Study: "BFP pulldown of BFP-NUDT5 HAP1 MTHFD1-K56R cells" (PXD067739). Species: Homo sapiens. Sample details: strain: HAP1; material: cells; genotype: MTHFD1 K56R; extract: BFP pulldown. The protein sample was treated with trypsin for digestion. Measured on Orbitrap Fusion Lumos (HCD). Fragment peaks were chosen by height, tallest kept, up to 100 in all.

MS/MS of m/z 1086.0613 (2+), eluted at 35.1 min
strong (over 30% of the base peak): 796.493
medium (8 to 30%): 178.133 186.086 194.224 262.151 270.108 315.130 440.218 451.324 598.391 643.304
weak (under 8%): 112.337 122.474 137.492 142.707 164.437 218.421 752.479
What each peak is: 451.32 is y1, 598.39 is y2, 796.49 is y4, 186.09 is b2, 315.13 is b3, 643.30 is b7
Sequence: GQESAGIVTSDGSSVPTFK[TMTpro]
Est. probability: 90%
Modifications: a TMTpro tag on K19 | Chemical formula: C87[13C]7H152N22[15N]2O34 | Matched intensity: 64% | Order not shown by the fragments: G1-Q2, S4-I7, V8-V15, P16-T17